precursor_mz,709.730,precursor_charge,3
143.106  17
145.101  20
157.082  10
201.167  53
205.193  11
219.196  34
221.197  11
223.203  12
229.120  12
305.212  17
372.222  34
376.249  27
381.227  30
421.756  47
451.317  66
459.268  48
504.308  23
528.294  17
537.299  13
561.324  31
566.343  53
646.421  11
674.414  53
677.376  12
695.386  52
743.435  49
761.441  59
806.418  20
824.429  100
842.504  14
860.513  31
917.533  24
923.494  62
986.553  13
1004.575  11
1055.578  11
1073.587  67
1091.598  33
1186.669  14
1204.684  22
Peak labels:
ion	m/z
y1	451.317
y2	566.343
y3	695.386
y4	824.429
y5	923.494
b1	376.249
b2	504.308
b3	561.324
b4	674.414
b5	761.441
b6	860.513
b7	917.533
b8	1004.575
b9	1091.598
b10	1204.684
y3-H2O	677.376
y4-H2O	806.418
b5-H2O	743.435
b6-H2O	842.504
b8-H2O	986.553
b9-H2O	1073.587
b10-H2O	1186.669
a4	646.421
cleaved tag	305.212
Peptide matches:
- (itraq8)-AQGISVGSSLVEEDK(itraq8), toss-up, 50%
- (itraq8)-AQGLSVGSSLVEEDK(itraq8), toss-up, 50%
These differ only by I and L, which have the same mass.
Neutral mass: 2126.168 Da

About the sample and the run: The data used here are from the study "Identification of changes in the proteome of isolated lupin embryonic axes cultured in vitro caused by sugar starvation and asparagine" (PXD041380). Species listed for the study: Lupinus albus and Lupinus mutabilis. Sample conditions: material: embryonic axes; time: 96 h in vitro culture; medium: Heller medium. The digestion used trypsin. The mass spectrometer was Q Exactive.